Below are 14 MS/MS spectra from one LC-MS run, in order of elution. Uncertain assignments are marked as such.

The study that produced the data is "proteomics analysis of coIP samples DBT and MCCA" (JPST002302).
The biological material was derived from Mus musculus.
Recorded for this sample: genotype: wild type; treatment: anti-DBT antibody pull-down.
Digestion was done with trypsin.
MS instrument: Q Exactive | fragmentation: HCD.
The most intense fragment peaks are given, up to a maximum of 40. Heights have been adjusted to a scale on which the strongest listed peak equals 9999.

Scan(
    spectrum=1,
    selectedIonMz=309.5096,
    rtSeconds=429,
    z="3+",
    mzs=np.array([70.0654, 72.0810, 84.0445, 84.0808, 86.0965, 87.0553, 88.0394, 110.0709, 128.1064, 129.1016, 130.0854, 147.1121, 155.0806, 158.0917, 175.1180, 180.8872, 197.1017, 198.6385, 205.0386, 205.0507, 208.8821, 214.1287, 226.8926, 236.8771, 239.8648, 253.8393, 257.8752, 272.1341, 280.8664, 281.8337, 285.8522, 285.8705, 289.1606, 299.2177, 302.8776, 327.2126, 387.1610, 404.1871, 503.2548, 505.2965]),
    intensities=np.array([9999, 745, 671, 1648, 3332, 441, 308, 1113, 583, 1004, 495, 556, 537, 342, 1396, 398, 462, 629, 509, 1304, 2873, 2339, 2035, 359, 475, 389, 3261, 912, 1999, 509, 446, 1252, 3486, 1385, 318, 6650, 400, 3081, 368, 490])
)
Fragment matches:
  175.12 y1+ +R
  289.16 y2+ +N
  404.19 y3+ +N(deam)
  503.25 y4+ +V
  214.13 b2+ +GR
  327.21 b3+ +I
  158.09 y1-NH3+
  272.13 y2-NH3+
  387.16 y3-NH3+
  197.10 b2-NH3+
  299.22 a3+
  70.07 imm P
  72.08 imm V
  86.10 imm L/I
  87.06 imm N
Assignment: GRIPVN(deam)NR
Confidence in the match: 0.98
Mods: deamidation on N6; Calculated mass: 925.5094 Da; Explained intensity: 59%; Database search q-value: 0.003; Species: Mus musculus; Order not fixed by the main ion series: G1-R2

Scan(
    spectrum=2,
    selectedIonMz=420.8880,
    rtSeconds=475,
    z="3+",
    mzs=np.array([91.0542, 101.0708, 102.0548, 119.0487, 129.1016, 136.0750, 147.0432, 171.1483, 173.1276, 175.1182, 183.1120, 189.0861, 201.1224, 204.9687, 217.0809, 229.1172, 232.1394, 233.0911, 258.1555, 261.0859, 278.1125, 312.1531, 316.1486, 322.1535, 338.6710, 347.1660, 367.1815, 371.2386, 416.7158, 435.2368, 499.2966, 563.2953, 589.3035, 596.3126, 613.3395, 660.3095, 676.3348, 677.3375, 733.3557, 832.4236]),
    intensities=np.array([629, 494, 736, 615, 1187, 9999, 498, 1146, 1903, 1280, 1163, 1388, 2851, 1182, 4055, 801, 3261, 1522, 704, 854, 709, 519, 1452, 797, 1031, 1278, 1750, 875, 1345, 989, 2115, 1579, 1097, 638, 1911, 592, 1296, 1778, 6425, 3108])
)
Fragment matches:
  175.12 y1+ +R
  232.14 y2+ +G
  347.17 y3+ +D
  589.30 y5+ +GK(cam)
  676.33 y6+ +S
  338.67 y6++
  733.36 y7+ +G
  367.18 y7++
  832.42 y8+ +V
  416.72 y8++
  201.12 b2+ +LS
  183.11 b2-H2O+
  312.15 b3-H2O+
  173.13 a2+
  189.09 internal SE-CO
  217.08 internal SE
  229.12 internal EV
  316.15 internal SEV
  102.05 imm E
Assignment: LSEVVGSGK(cam)DGR
Confidence in the match: 0.75

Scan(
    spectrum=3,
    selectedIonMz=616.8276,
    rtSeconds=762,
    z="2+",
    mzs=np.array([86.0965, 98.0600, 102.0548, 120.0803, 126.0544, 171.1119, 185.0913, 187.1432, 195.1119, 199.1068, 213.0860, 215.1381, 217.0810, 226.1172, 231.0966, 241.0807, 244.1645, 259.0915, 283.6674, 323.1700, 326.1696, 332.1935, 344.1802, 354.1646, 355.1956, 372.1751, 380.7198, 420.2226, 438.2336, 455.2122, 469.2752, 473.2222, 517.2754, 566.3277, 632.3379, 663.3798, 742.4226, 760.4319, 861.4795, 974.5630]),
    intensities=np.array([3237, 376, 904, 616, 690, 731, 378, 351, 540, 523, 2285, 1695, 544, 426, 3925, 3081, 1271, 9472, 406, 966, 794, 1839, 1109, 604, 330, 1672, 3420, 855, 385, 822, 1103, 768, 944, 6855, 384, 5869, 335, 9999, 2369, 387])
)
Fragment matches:
  244.16 y2+ +PK
  469.28 y4+ +PQ
  566.33 y5+ +P
  283.67 y5++
  663.38 y6+ +P
  332.19 y6++
  760.43 y7+ +P
  380.72 y7++
  861.48 y8+ +T
  974.56 y9+ +I
  259.09 b2+ +(ac)-SE
  372.18 b3+ +I
  473.22 b4+ +T
  355.20 y3-NH3+
  241.08 b2-H2O+
  354.16 b3-H2O+
  455.21 b4-H2O+
  102.05 a1+
  231.10 a2+
  344.18 a3+
  171.11 internal TP-CO
  187.14 internal IT-CO
  195.11 internal PP
  199.11 internal TP
  215.14 internal IT
  226.12 internal PQ
  323.17 internal PPQ
  420.22 internal PPPQ
  517.28 internal PPPPQ
  86.10 imm L/I
Assignment: (ac)-SEITPPPPQPK
Confidence in the match: 0.90
Mods: acetylation on the N-terminus; Calculated mass: 1231.6449 Da; Explained intensity: 91%; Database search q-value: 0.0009; Species: Mus musculus; Order not fixed by the main ion series: S1-E2, P8-Q9, P10-K11

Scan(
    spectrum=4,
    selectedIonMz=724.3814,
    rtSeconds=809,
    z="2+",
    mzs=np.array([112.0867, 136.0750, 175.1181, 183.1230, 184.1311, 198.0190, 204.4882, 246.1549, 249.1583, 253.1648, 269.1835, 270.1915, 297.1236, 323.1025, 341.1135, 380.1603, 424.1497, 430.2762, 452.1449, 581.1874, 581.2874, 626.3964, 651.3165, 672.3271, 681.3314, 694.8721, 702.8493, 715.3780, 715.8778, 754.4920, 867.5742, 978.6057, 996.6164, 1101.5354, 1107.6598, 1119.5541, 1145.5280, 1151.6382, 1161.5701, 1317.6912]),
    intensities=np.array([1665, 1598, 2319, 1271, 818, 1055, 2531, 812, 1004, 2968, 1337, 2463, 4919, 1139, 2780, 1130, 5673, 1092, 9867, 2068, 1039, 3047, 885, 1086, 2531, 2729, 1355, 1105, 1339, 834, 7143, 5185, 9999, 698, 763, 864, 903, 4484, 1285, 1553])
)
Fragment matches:
  175.12 y1+ +R
  246.15 y2+ +A
  430.28 y4+ +AL
  626.40 y6+ +PV
  754.49 y7+ +K
  867.57 y8+ +L
  996.62 y9+ +E
  270.19 b2+ +LR
  452.14 b3+ +E(fe)
  581.19 b4+ +E
  978.61 y9-H2O+
  253.16 b2-NH3+
  424.15 a3+
  715.38 precursor-H2O++
  112.09 imm R-NH3
  715.88 precursor-H2O++ isotope
Assignment: LREELKPVALAR plus an iron(III) ion in place of three protons (+52.911 Da), site not determined
Confidence in the match: 0.90
Species: Mus musculus

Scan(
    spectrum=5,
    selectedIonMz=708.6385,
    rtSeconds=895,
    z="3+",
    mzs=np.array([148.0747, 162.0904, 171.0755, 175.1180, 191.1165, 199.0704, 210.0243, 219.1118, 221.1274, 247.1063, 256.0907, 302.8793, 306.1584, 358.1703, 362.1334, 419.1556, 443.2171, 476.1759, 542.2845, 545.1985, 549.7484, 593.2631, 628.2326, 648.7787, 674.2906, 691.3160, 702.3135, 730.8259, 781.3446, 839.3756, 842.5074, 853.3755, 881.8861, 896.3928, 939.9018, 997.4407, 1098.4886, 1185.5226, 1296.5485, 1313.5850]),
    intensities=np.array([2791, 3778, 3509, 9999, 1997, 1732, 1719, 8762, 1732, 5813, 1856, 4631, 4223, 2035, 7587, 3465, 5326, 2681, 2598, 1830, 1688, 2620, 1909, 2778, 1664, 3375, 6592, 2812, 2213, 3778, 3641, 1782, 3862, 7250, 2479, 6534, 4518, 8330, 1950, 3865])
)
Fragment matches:
  175.12 y1+ +R
  306.16 y2+ +M
  443.22 y3+ +H
  542.28 y4+ +V
  702.31 y5+ +C(cam)
  839.38 y6+ +H
  896.39 y7+ +G
  997.44 y8+ +T
  1098.49 y9+ +T
  549.75 y9++
  1185.52 y10+ +S
  593.26 y10++
  1313.59 y11+ +Q
  730.83 y12++ +F
  781.34 y13++ +T
  853.38 y15++ +GS
  881.89 y16++ +G
  247.11 b2+ +(+26)-YG
  362.13 b3+ +D
  419.16 b4+ +G
  476.18 b5+ +G
  1296.55 y11-NH3+
  648.78 y11-NH3++
  545.20 b6-H2O+
  162.09 a1+
  219.11 a2+
Assignment: (+26)-YGDGGSTFQSTTGHC(cam)VHMR
Confidence in the match: 0.90
Mods: an acetaldehyde adduct on the N-terminus and carbamidomethylation on C15; Calculated mass: 2122.8949 Da; Explained intensity: 77%; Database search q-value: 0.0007; Species: Mus musculus; Order not fixed by the main ion series: Y1-G2

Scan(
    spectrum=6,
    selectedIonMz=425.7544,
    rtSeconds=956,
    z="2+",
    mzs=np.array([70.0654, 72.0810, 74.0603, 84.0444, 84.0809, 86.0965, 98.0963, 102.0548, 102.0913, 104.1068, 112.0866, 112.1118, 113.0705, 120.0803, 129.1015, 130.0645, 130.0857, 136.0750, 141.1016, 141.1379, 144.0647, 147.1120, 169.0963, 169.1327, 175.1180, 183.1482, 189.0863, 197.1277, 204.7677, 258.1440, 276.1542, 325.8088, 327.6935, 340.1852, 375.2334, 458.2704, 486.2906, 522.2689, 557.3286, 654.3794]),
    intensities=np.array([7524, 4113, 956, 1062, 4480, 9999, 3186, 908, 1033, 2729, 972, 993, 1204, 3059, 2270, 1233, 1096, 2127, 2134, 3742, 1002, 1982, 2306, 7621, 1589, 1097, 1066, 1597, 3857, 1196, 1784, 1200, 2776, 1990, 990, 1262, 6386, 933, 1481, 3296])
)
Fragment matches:
  147.11 y1+ +K
  276.15 y2+ +E
  486.29 y4+ +PI
  557.33 y5+ +A
  654.38 y6+ +P
  327.69 y6++
  84.04 b1+ +(+26)-G
  197.13 b2+ +L
  129.10 y1-H2O+
  130.09 y1-NH3+
  258.14 y2-H2O+
  375.23 y7-H2O++
  169.13 a2+
  141.10 internal PA-CO
  169.10 internal PA
  340.19 internal PIE
  70.07 imm P
  84.08 imm K-NH3
  86.10 imm L/I
  102.05 imm E
Assignment: (+26)-GLPAPIEK
Confidence in the match: 0.85
Mods: an acetaldehyde adduct on the N-terminus; Calculated mass: 849.4960 Da; Explained intensity: 63%; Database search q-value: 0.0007; Species: Mus musculus; Order not fixed by the main ion series: P5-I6

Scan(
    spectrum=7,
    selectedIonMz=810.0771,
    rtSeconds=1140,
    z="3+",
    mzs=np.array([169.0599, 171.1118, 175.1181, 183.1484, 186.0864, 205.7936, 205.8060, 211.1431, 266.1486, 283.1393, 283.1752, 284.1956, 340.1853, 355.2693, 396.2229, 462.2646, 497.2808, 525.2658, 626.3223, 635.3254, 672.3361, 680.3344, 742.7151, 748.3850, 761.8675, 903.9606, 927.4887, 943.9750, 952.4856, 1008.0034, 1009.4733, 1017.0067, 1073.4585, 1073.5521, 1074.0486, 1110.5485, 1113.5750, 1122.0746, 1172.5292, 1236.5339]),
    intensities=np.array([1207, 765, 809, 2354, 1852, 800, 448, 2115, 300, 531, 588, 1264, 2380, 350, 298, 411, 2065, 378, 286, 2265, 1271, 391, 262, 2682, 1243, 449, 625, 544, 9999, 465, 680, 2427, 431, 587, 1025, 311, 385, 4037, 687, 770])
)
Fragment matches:
  175.12 y1+ +R
  462.26 y4+ +LSS
  680.33 y12++
  761.87 y13++ +Y
  903.96 y15++ +K(cam)V
  952.49 y16++ +P
  1017.01 y17++ +E
  1073.55 y18++ +L
  1122.07 y19++ +P
  748.39 y19+++
  186.09 b2+ +GQ
  283.14 b3+ +P
  396.22 b4+ +L
  525.27 b5+ +E
  1110.55 y10-NH3+
  943.98 y16-NH3++
  1008.00 y17-H2O++
  169.06 b2-NH3+
  183.15 internal PL-CO
  211.14 internal PL
  283.18 internal PK(cam)
  340.19 internal PLE
  1074.05 y18++ isotope
Assignment: GQPLEPK(cam)VYTMGPPREELSSR
Confidence in the match: 0.40

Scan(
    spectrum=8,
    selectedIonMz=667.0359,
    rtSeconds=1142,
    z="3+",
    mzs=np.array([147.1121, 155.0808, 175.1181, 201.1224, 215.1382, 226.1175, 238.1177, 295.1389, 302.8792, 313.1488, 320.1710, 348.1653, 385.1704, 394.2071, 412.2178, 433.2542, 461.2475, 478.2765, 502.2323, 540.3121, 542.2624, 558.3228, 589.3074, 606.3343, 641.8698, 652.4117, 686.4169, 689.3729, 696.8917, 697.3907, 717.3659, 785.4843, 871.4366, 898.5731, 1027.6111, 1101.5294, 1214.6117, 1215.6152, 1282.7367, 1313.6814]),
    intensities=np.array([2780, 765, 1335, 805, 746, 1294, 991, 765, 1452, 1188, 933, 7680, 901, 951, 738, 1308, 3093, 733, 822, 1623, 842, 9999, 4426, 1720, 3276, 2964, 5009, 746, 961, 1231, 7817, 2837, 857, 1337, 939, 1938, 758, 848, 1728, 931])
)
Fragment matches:
  147.11 y1+ +K
  558.32 y6+
  686.42 y7+ +K
  785.48 y8+ +V
  898.57 y9+ +L
  1101.53 b10+
  1214.61 b11+ +L
  1313.68 b12+ +V
  540.31 y6-H2O+
  226.12 internal PGA
  313.15 internal PGAS
  412.22 internal PGASV
  1215.62 b11+ isotope
Assignment: QVQLQQPGAELVKPGASVK with a sodium ion in place of a proton (+21.982 Da); the site is not settled
Confidence in the match: 0.40

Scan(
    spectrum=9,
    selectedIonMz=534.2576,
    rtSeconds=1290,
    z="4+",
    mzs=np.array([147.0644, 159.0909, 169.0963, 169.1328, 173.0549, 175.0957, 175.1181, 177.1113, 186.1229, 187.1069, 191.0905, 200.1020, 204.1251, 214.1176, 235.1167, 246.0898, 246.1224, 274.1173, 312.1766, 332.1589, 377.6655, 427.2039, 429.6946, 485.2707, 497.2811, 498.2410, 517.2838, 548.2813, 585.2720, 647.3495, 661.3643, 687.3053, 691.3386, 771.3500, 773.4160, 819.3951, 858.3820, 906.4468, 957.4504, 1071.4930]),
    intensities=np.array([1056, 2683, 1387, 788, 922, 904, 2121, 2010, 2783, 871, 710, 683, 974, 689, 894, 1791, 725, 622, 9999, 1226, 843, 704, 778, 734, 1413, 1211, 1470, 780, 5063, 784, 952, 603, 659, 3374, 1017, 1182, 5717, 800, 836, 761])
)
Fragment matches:
  175.12 y1+ +R
  312.18 y2+ +H
  427.20 y3+ +D
  498.24 y4+ +A
  585.27 y5+ +S
  771.35 y6+ +W
  858.38 y7+ +S
  429.69 y7++
  957.45 y8+ +V
  1071.49 y9+ +N
  173.05 b2+ +GD
  691.34 b6+
  819.40 b7+ +Q
  377.67 y6-NH3++
  169.10 internal VS-H2O
  186.12 internal NV-CO
  187.11 internal VS
  200.10 internal AQ
  214.12 internal NV
  246.09 internal MN
  246.12 internal SW-CO
  274.12 internal SW
  548.28 internal YK(cam)AQ
  159.09 imm W
Assignment: GDVYK(cam)AQIMNVSWSADHR
Confidence in the match: 0.70

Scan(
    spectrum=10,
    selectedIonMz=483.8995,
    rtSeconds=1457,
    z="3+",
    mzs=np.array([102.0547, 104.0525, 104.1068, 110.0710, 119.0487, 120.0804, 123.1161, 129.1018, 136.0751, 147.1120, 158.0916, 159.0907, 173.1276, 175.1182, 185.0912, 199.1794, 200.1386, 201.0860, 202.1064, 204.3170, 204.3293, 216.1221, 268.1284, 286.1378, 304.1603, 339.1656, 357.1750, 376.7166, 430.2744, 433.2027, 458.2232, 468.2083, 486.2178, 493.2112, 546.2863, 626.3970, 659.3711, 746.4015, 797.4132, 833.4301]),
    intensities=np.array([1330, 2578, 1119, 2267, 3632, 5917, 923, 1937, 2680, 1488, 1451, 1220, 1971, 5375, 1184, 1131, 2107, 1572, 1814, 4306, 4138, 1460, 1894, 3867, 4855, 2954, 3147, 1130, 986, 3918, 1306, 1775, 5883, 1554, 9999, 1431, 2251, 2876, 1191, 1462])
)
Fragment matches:
  175.12 y1+ +R
  304.16 y2+ +E
  433.20 y3+ +E
  546.29 y4+ +L
  659.37 y5+ +I
  746.40 y6+ +S
  833.43 y7+ +S
  185.09 b2+ +(+26)-TG
  286.14 b3+ +T
  357.18 b4+ +A
  486.22 b5+ +E
  158.09 y1-NH3+
  268.13 b3-H2O+
  339.17 b4-H2O+
  468.21 b5-H2O+
  458.22 a5+
  201.09 internal AE
  102.05 imm E
  104.05 imm M
Assignment: (+26)-TGTAEMSSILEER
Confidence in the match: 0.90
Mods: an acetaldehyde adduct on the N-terminus; Calculated mass: 1448.6817 Da; Explained intensity: 57%; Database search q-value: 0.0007; Species: Mus musculus; Order not fixed by the main ion series: T1-G2

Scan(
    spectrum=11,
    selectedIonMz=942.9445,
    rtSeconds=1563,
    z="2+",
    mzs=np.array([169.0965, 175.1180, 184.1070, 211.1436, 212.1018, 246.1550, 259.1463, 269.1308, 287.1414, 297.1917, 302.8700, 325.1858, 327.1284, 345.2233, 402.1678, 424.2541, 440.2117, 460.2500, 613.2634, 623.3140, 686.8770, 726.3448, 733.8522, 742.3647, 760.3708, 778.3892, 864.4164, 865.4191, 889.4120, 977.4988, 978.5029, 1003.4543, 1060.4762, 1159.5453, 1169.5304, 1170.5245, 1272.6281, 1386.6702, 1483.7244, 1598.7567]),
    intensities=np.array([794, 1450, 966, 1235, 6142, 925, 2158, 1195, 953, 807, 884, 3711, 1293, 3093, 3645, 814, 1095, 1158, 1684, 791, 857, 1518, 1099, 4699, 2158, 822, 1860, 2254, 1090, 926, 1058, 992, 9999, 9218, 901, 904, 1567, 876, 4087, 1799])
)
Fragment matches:
  175.12 y1+ +R
  246.16 y2+ +A
  345.22 y3+ +V
  460.25 y4+ +D
  623.31 y5+ +Y
  760.37 y6+ +H
  889.41 y7+ +E
  1003.45 y8+ +N
  1060.48 y9+ +G
  1159.55 y10+ +V
  1272.63 y11+ +I
  1386.67 y12+ +N
  1483.72 y13+ +P
  742.36 y13++
  1598.76 y14+ +D
  287.14 b2+ +(ac)-IM
  402.17 b3+ +D
  613.26 b5+ +PN
  726.34 b6+ +I
  733.85 y13-NH3++
  269.13 b2-H2O+
  259.15 a2+
  184.11 internal PN-CO
  212.10 internal PN
  325.19 internal PNI
  327.13 internal DPN
  424.25 internal PNIV
  440.21 internal DPNI
Assignment: (ac)-IMDPNIVGNEHYDVAR
Confidence in the match: 0.85
Mods: acetylation on the N-terminus; Calculated mass: 1883.8836 Da; Explained intensity: 84%; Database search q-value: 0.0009; Species: Mus musculus; Order not fixed by the main ion series: I1-M2

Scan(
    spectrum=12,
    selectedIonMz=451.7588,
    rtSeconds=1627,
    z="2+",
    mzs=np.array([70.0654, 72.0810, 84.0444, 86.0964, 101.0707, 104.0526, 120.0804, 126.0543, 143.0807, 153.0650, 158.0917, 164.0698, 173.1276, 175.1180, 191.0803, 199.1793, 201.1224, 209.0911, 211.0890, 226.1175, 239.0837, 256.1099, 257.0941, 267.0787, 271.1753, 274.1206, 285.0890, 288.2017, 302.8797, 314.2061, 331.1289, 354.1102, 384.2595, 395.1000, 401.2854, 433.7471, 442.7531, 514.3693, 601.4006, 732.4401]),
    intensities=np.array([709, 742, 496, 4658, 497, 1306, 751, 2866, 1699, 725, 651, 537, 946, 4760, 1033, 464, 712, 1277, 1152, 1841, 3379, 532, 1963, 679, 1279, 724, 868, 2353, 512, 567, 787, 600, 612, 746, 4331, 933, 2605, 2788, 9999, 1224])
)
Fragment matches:
  175.12 y1+ +R
  288.20 y2+ +L
  401.29 y3+ +L
  514.37 y4+ +L
  601.40 y5+ +S
  732.44 y6+ +M
  158.09 y1-NH3+
  271.18 y2-NH3+
  384.26 y3-NH3+
  285.09 b2-NH3+
  143.08 a1+
  274.12 a2+
  442.75 precursor-H2O++
  173.13 internal SL-CO
  201.12 internal SL
  314.21 internal SLL
  84.04 imm Q-NH3
  86.10 imm L/I
  101.07 imm Q
  104.05 imm M
Assignment: (ac)-QMSLLLR
Confidence in the match: 0.85
Mods: acetylation on the N-terminus; Calculated mass: 901.5055 Da; Explained intensity: 66%; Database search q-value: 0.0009; Order not fixed by the main ion series: none

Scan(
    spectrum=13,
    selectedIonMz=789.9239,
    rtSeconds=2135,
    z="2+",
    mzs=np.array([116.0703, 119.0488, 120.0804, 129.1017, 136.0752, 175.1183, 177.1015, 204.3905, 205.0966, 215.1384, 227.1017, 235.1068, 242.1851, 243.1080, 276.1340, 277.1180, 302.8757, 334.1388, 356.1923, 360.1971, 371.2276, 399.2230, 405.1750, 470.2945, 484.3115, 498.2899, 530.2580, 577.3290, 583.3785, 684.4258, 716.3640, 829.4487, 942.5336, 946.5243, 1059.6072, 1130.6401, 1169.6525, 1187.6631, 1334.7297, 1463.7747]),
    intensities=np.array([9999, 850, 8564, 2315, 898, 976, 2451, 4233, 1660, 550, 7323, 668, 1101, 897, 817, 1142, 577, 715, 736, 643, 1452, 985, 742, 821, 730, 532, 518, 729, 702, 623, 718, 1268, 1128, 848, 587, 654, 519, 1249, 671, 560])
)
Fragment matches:
  116.07 y1+ +P
  242.19 b2+ +LK
  371.23 b3+ +E
  484.31 b4+ +I
  583.38 b5+ +V
  684.43 b6+ +T
  946.52 b8+ +N(deam)F
  1059.61 b9+ +L
  1130.64 b10+ +A
  1187.66 b11+ +G
  1334.73 b12+ +F
  1463.77 b13+ +E
  227.10 y2-H2O+
  1169.65 b11-H2O+
  177.10 internal GF-CO
  205.10 internal GF
  276.13 internal AGF
  277.12 internal FE
  334.14 internal GFE
  405.18 internal AGFE
  470.29 internal KEIV
  120.08 imm F
Assignment: LKEIVTN(deam)FLAGFEP
Confidence in the match: 0.95
Mods: deamidation on N7; Calculated mass: 1577.8341 Da; Explained intensity: 70%; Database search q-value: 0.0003; Species: Mus musculus; Order not fixed by the main ion series: L1-K2, N7-F8

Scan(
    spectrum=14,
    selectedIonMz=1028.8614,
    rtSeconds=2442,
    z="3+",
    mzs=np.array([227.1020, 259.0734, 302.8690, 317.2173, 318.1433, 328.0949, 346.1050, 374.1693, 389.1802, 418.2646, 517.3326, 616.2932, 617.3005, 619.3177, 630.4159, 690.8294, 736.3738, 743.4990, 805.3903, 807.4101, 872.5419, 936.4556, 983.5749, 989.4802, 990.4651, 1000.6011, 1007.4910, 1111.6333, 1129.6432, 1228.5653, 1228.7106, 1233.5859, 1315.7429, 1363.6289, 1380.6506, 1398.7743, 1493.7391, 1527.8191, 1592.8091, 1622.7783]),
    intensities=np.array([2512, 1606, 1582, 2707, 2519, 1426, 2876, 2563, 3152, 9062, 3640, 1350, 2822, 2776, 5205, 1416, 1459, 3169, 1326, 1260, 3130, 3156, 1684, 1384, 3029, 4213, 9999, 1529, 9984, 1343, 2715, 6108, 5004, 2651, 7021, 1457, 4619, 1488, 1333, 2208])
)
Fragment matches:
  317.22 y3+ +GIK
  418.26 y4+ +T
  517.33 y5+ +V
  630.42 y6+ +L
  743.50 y7+ +I
  872.54 y8+ +E
  1000.60 y9+ +Q
  1129.64 y10+ +E
  1228.71 y11+ +V
  1315.74 y12+ +S
  318.14 b2+ +(ac)-QF
  389.18 b3+ +A
  736.37 b6+ +PIH
  807.41 b7+ +A
  936.46 b8+ +E
  1007.49 b9+ +A
  1233.59 b11+ +PE
  617.30 b11++
  1380.65 b12+ +F
  690.83 b12++
  1493.74 b13+ +I
  1622.78 b14+ +E
  983.57 y9-NH3+
  1111.63 y10-H2O+
  1398.77 y13-CH4SO+
  1527.82 y14-CH4SO+
  989.48 b9-H2O+
  990.47 b9-NH3+
  1363.63 b12-NH3+
  227.10 internal PE
  374.17 internal PEF
  616.29 internal PEFIE
  619.32 internal PIHAEA
Assignment: (ac)-QFAPIHAEAPEFIEM(ox)SVEQEILVTGIK
Confidence in the match: 0.90
Mods: acetylation on the N-terminus and oxidation on M15; Calculated mass: 3083.5525 Da; Explained intensity: 91%; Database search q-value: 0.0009; Species: Mus musculus; Order not fixed by the main ion series: Q1-F2, P4-H6, P10-E11, G25-K27